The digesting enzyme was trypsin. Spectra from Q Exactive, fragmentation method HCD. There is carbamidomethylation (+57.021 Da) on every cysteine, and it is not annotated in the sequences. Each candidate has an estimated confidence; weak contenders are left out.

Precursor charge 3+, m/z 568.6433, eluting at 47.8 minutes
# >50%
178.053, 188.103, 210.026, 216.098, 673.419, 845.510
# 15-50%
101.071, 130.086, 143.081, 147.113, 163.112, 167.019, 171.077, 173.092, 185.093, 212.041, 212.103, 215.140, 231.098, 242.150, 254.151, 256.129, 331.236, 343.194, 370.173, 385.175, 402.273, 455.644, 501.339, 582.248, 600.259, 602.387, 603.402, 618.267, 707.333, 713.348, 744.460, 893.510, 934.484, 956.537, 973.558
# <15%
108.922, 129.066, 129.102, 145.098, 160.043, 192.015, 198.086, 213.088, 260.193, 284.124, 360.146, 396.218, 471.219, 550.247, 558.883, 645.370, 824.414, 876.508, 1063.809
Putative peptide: NTTATELQTAATVAALK (very strong, 99%)
Formula: C72H126N20O27 | Precursor error: -1.2 ppm | Share of listed intensity explained: 53% | Bond coverage: 12 of 16 | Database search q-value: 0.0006
Peak identities: 147.113 y(1) +K; 260.193 y(2) +L; 331.236 y(3) +A; 402.273 y(4) +A; 501.339 y(5) +V; 602.387 y(6) +T; 673.419 y(7) +A; 744.460 y(8) +A; 845.510 y(9) +T; 973.558 y(10) +Q; 216.098 b(2) +NT; 618.267 b(6); 129.102 y(1)-H2O; 130.086 y(1)-NH3; 956.537 y(10)-NH3; 198.086 b(2)-H2O; 370.173 b(4)-H2O; 471.219 b(5)-H2O; 600.259 b(6)-H2O; 713.348 b(7)-H2O; 188.103 a(2); 143.081 internal AA; 145.098 internal TA-CO; 173.092 internal TA; 213.088 internal TE-H2O; 231.098 internal TE; 242.150 internal LQ; 101.071 imm. Q